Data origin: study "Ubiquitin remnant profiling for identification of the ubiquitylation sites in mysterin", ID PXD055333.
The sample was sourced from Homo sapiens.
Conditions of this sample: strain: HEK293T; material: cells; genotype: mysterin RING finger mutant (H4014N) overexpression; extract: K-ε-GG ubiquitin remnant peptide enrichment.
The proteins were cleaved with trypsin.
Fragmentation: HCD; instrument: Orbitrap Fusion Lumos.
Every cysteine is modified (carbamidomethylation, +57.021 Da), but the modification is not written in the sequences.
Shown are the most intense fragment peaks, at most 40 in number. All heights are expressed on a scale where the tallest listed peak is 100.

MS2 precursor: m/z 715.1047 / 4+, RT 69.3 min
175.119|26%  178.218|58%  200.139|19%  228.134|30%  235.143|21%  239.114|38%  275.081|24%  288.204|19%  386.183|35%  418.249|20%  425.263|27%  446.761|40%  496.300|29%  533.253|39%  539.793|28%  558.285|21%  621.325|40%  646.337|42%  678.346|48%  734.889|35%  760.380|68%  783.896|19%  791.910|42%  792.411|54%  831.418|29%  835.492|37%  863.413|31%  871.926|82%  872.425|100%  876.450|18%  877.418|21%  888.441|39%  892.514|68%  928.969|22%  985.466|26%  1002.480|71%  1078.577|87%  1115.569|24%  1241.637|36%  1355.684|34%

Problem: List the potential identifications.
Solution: THFFLNAGNLCNLNYGEGPK[GG]AHIR
Confidence: near certain

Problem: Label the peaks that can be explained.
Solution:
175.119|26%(y1)  178.218|58%(unknown)  200.139|19%(internal-LN-CO)  228.134|30%(internal-LN)  235.143|21%(unknown)  239.114|38%(b2)  275.081|24%(internal-CN)  288.204|19%(y2)  386.183|35%(b3)  418.249|20%(y6(2+))  425.263|27%(y3)  446.761|40%(y7(2+))  496.300|29%(y4)  533.253|39%(b4)  539.793|28%(y9(2+))  558.285|21%(b10(2+))  621.325|40%(y10(2+))  646.337|42%(b5)  678.346|48%(y11(2+))  734.889|35%(y12(2+))  760.380|68%(b6)  783.896|19%(unknown)  791.910|42%(y13(2+))  792.411|54%(y13(2+) M+1)  831.418|29%(b7)  835.492|37%(y6)  863.413|31%(y14-NH3(2+))  871.926|82%(y14(2+))  872.425|100%(y14(2+) M+1)  876.450|18%(unknown)  877.418|21%(unknown)  888.441|39%(b8)  892.514|68%(y7)  928.969|22%(unknown)  985.466|26%(unknown)  1002.480|71%(b9)  1078.577|87%(y9)  1115.569|24%(b10)  1241.637|36%(y10)  1355.684|34%(y11)

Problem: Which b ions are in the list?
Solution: b2, b3, b4, b5, b6, b7, b8, b9 and b10.

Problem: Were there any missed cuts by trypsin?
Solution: No missed cleavages.

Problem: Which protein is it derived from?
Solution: Sorting and assembly machinery component 50 homolog (SAMM50, Q9Y512), residues 393 to 416.